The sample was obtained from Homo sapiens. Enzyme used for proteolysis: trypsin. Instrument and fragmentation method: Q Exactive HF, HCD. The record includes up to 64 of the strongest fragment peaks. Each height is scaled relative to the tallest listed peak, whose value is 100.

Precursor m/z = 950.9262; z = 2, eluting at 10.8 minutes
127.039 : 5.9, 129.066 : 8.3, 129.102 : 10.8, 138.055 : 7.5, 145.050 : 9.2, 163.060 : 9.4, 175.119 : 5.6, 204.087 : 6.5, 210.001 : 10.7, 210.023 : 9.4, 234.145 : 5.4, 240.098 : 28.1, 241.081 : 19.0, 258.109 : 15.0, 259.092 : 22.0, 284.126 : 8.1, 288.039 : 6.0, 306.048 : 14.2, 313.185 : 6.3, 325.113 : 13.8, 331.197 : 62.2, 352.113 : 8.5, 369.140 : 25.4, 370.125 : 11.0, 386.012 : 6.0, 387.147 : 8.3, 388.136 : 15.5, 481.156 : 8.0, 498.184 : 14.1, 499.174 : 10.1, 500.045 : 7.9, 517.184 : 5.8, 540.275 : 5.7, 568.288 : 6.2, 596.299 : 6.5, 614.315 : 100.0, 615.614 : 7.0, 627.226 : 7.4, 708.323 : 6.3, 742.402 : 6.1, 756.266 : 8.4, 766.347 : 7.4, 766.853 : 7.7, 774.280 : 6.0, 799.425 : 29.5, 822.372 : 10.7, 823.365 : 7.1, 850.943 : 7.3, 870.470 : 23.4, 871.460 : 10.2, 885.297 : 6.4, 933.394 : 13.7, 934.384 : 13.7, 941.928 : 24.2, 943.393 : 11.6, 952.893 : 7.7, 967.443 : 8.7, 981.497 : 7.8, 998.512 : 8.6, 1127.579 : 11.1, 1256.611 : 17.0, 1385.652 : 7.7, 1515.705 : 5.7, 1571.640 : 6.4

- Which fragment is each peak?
  129.066 internal AG | 129.102 y1-18 | 234.145 y2 | 240.098 b2-18 | 241.081 b2-17 | 258.109 b2 | 259.092 internal EE | 284.126 internal PGE | 313.185 y3-18 | 331.197 y3 | 369.140 b3-18 | 370.125 b3-17 | 387.147 b3 | 388.136 internal EEE | 498.184 b4-18 | 499.174 b4-17 | 596.299 y6-18 | 614.315 y6 | 627.226 b5-18 | 742.402 y7 | 756.266 b6-18 | 774.280 b6 | 799.425 y8 | 822.372 y15(2+) | 870.470 y9 | 885.297 b7-18 | 941.928 precursor-18(2+) | 981.497 y10-17 | 998.512 y10 | 1127.579 y11 | 1256.611 y12 | 1385.652 y13

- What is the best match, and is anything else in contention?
  1. EQEEEEEQAGKPGEPSK - 99%

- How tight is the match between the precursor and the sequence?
  Compared with the calculated m/z (950.9240), the error amounts to +2.3 ppm.